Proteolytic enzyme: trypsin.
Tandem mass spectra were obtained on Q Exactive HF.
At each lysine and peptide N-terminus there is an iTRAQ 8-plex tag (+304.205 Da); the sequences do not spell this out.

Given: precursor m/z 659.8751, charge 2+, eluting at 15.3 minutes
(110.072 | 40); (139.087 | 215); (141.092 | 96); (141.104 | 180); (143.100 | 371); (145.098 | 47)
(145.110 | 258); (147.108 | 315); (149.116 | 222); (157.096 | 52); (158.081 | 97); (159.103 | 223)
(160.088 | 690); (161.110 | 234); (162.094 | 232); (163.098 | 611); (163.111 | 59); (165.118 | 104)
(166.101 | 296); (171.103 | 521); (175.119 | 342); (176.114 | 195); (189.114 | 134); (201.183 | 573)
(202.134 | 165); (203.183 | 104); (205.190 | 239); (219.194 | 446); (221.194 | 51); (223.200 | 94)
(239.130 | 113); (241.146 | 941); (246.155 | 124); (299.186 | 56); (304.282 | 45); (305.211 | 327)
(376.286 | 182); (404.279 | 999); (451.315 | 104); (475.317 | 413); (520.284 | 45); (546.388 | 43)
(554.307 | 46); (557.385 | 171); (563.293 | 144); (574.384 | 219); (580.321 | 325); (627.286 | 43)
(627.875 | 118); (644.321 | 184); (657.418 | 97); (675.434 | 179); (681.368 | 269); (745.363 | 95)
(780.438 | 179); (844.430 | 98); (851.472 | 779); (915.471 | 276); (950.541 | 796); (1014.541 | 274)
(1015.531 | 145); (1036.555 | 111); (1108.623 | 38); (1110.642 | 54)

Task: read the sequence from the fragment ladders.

The neutral mass calculated from the precursor m/z 659.8751 and charge 2+ is 1317.736 Da.

y ions, from the C-terminus, starting at water plus a proton (19.018):
y1 175.119: +156.101 = R
y2 246.155: +71.036 = A
y? 644.321: +398.166 = unidentified residues
y? 745.363: +101.042 = T
y? 844.430: +99.067 = V
y? 915.471: +71.041 = A
Step from the last y ion to MH+: 403.27 = V with the terminal +304.21

Series: b; read from: N-terminus; start: a proton (1.007):
b1 404.279: +403.272 = V with the terminal +304.21
b2 475.317: +71.038 = A
b3 574.384: +99.067 = V
b4 675.434: +101.050 = T

Sequence with mass gaps: VAVT<gap 398.166>AR.

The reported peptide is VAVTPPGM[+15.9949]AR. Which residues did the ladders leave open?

Gap 398.166 -> PPGM[+15.9949] (398.162)
Whole peptide: calculated 1317.738 Da, measured 1317.736.

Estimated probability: 99%
Assigned peaks:
y1	175.119
y2	246.155
tag ion	305.211
a1	376.286
b1	404.279
b2	475.317
a3	546.388
b3	574.384
y6-CH4SO	580.321
y6-NH3	627.286
parent-CH4SO++	627.875
y6	644.321
b4-H2O	657.418
b4	675.434
y7-CH4SO	681.368
y7	745.363
y8-CH4SO	780.438
y8	844.430
y9-CH4SO	851.472
y9	915.471